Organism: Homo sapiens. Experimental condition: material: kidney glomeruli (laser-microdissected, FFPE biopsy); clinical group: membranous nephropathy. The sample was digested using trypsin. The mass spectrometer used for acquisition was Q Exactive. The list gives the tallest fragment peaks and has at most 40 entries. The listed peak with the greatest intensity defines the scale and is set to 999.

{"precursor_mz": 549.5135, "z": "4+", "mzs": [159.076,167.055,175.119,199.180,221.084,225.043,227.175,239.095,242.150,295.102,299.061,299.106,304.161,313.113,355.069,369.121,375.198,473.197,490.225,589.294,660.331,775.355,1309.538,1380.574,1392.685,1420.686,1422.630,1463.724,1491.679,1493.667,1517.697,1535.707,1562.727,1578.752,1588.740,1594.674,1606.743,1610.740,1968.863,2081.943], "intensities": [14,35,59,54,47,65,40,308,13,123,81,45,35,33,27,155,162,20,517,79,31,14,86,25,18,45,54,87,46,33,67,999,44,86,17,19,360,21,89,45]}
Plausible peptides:
- ILLQGTPVAQMTEDAVDAER and a calcium ion in place of two protons (+37.947 Da), position not fixed by the fragments	0.40
Fragment assignments:
- int(GT), 159.08
- y1, 175.12
- a2, 199.18
- b2, 227.18
- int(LQ), 242.15
- y2, 304.16
- y3, 375.20
- y4-NH3, 473.20
- y4, 490.23
- y5, 589.29
- y6, 660.33
- y7, 775.36
- a13, 1392.69
- b13, 1420.69
- b14-H2O, 1517.70
- b14, 1535.71
- a15, 1578.75
- b15-H2O, 1588.74
- b15, 1606.74
- y18, 1968.86
- y19, 2081.94